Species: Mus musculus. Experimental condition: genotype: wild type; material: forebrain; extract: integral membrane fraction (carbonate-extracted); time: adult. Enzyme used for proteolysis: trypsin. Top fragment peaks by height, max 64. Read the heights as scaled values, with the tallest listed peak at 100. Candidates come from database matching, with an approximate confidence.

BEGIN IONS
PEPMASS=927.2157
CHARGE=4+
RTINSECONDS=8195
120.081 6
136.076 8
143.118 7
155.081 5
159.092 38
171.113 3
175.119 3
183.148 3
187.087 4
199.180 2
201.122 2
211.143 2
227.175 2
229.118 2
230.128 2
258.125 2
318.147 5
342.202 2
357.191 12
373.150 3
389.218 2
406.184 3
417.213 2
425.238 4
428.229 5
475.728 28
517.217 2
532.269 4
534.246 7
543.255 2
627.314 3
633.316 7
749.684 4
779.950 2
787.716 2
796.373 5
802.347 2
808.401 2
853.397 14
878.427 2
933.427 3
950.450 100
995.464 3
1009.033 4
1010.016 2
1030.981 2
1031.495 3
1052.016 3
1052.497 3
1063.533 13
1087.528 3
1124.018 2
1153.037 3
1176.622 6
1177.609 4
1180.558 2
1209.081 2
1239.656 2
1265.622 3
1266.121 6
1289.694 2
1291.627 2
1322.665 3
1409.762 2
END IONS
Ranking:
* GLWADC[Carbamidomethyl]VM[Oxidation]ATGLYHC[Carbamidomethyl]KPLVDILILPGYVQAC[Carbamidomethyl]R	0.90
Mods: carbamidomethylation on C6, oxidation on M8, carbamidomethylation on C15 and carbamidomethylation on C31 | Monoisotopic mass: 3704.8340 Da | Mass error: -0.1 ppm | Share of listed intensity explained: 82% | Bond coverage: 15 of 31 | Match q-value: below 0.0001
Labelled peaks:
* 950.450 = y8
* 159.092 = imm W
* 475.728 = y8²⁺
* 853.397 = y7
* 1063.533 = y9
* 357.191 = b3
* 136.076 = imm Y
* 534.246 = y4
* 143.118 = a2
* 633.316 = y5
* 1176.622 = y10
* 1266.121 = b22²⁺+i
* 155.081 = int PG
* 428.229 = b4
* 318.147 = int VM[Oxidation]A
* 796.373 = y6
* 532.269 = y9²⁺
* 425.238 = int PLVD
* 933.427 = y8-NH3
* 1265.622 = b22²⁺
* 406.184 = y3
* 175.119 = y1
* 373.150 = int WAD
* 171.113 = b2
* 183.148 = int PL-CO
* 342.202 = int DIL
* 802.347 = b7
* 211.143 = int PL
* 258.125 = int WA
* 1209.081 = b21²⁺
* 227.175 = int IL
* 417.213 = int PGYV
* 517.217 = y4-NH3
* 199.180 = int IL-CO
* 201.122 = int DI-CO
* 229.118 = int DI
* 543.255 = b5
* 1289.694 = y11
* 230.128 = int WA-CO